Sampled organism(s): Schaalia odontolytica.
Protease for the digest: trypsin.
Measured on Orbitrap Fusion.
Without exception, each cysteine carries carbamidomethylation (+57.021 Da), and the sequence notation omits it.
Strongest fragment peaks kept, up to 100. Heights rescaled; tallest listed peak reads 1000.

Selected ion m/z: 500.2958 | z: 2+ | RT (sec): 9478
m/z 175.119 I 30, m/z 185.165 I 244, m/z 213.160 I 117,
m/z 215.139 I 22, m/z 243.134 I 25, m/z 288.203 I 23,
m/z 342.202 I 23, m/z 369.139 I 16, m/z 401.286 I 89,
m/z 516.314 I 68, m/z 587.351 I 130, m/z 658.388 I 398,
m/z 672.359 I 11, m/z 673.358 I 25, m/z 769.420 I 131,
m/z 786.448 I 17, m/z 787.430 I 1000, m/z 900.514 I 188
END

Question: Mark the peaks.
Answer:
- 175.12: y1
- 185.17: a2
- 213.16: b2
- 215.14: int(LE-CO)
- 243.13: int(LE)
- 288.20: y2
- 342.20: b3
- 401.29: y3
- 516.31: y4
- 587.35: y5
- 658.39: y6
- 769.42: y7-H2O
- 787.43: y7
- 900.51: y8

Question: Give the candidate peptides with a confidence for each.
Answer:
1. VLEAADILR [firm]

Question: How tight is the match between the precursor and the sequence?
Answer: The calculated m/z equals 500.2953; accordingly, the error equals +1.0 ppm.

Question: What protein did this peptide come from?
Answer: Large ribosomal subunit protein uL22 (rplV, A0A0V8RY53), residues 29 to 37.